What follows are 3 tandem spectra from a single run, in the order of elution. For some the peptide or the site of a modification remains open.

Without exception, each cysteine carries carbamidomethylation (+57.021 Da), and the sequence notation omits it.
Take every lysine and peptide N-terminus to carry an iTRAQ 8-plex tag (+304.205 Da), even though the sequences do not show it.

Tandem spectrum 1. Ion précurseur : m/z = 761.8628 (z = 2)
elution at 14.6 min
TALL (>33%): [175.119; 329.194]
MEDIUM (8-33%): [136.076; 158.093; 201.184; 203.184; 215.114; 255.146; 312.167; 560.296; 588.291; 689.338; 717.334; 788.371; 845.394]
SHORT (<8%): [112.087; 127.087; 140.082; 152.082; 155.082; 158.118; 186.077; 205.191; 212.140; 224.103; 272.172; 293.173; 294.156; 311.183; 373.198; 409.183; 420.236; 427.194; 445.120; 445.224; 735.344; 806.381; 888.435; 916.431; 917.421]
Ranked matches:
- DGE[Dehydrated]EAGAYDGPR (70%)
- D[Dehydrated]GEEAGAYDGPR (10%)
- DGEE[Dehydrated]AGAYDGPR (5%)
Matched peaks, taking the likeliest candidate: 329.194 -> y3, 175.119 -> y1, 717.334 -> b4, 588.291 -> b3, 312.167 -> y3-NH3, 560.296 -> a3, 136.076 -> immonium Y, 845.394 -> b6, 255.146 -> y2-NH3, 788.371 -> b5, 158.093 -> y1-NH3, 689.338 -> a4, 127.087 -> int. GP-CO, 420.236 -> b1, 155.082 -> int. GP, 916.431 -> b7, 272.172 -> y2, 806.381 -> y8, 427.194 -> y4-NH3, 888.435 -> a7, 735.344 -> y7, 917.421 -> y9-H2O, 112.087 -> immonium R-NH3, 311.183 -> y3-H2O

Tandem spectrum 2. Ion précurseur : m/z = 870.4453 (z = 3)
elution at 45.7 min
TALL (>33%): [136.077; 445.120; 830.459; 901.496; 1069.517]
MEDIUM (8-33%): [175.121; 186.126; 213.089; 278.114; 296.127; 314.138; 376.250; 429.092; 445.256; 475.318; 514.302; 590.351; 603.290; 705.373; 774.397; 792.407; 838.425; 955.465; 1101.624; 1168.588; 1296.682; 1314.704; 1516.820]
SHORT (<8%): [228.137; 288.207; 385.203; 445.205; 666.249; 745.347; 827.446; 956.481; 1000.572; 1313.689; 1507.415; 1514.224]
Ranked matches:
- AVDDSYNVQPDTVAPIW[Dioxidation]NLR (85%)
Formula: C108[13C]7H177N30[15N]O38
Error: +2.5 ppm
Share of listed intensity explained: 66%
Matched peaks: 830.459 -> y6, 901.496 -> y7, 136.077 -> immonium Y, 1069.517 -> b7, 792.407 -> b5, 376.250 -> b1, 705.373 -> b4, 603.290 -> y4-NH3, 314.138 -> int. PDT, 296.127 -> int. PDT-H2O, 475.318 -> b2, 590.351 -> b3, 175.121 -> y1, 774.397 -> b5-H2O, 955.465 -> b6, 213.089 -> int. PD, 278.114 -> int. YN, 1168.588 -> b8, 1296.682 -> b9, 1101.624 -> y9, 1000.572 -> y8, 228.137 -> int. VQ, 288.207 -> y2, 956.481 -> b6 iso1, 1313.689 -> y11

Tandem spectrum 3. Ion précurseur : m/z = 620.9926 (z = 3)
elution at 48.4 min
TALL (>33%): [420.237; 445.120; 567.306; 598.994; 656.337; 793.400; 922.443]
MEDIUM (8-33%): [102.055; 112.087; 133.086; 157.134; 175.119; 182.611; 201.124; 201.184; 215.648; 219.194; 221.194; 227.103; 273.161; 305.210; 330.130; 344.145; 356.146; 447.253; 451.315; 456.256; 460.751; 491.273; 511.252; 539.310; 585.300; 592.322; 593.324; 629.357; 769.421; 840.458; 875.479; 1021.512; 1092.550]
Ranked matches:
- DFPEEVAIAEE[Dehydrated]LGR (70%)
- DFPEEVAIAE[Dehydrated]ELGR (15%)
Matched peaks, taking the likeliest candidate: 420.237 -> b1, 567.306 -> b2, 922.443 -> b5, 656.337 -> y6, 793.400 -> b4, 175.119 -> y1, 769.421 -> y7, 840.458 -> y8, 585.300 -> y5, 356.146 -> int. PEE, 539.310 -> a2, 102.055 -> immonium E, 227.103 -> int. PE, 1092.550 -> b7, 112.087 -> immonium R-NH3, 1021.512 -> b6, 456.256 -> y4, 305.210 -> whole tag

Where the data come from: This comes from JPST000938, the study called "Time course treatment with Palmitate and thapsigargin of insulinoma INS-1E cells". Sampled organism(s): Rattus rattus. Rat INS-1E insulinoma cells were treated with palmitate or thapsigargin over a time course (0, 4, 16, 24 h) in biological duplicate, each set labelled with iTRAQ 8-plex. The study maps the beta-cell proteome response to lipotoxicity and ER stress. The sample: material: INS-1E insulinoma cells; strain: INS-1E. Digestion protease: trypsin. Spectra from LTQ Orbitrap Velos, fragmentation method HCD.